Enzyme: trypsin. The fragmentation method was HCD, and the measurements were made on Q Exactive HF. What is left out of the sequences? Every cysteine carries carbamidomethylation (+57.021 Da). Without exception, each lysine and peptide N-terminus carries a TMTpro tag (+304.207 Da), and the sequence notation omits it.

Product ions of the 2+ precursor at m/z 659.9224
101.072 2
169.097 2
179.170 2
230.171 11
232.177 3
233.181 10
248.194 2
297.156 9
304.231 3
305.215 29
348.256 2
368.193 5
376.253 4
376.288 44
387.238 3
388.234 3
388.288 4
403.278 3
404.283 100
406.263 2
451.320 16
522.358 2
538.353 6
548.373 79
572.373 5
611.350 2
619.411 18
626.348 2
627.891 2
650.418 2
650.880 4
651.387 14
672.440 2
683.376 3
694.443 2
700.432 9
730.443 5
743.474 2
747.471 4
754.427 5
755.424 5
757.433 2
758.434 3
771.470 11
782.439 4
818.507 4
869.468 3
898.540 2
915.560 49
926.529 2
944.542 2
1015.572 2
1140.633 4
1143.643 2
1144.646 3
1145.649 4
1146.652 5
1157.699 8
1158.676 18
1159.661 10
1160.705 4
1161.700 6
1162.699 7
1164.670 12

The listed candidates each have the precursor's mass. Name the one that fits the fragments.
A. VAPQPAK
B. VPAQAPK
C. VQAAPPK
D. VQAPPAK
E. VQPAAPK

Option B. Matched b and y ions stand at 8 for A, 10 for B, 5 for C, 6 for D and 7 for E.

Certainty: 99%
Peak annotations: imm. Q (101.072); int(PA) (169.097); int(PAQ) (297.156); whole tag (305.215); int(PAQA) (368.193); a1 (376.288); b1 (404.283); y1 (451.320); y2 (548.373); b3 (572.373); y3 (619.411); a4 (672.440); b4 (700.432); y4-NH3 (730.443); a5 (743.474); y4 (747.471); b5 (771.470); y5 (818.507); y6-NH3 (898.540); y6 (915.560)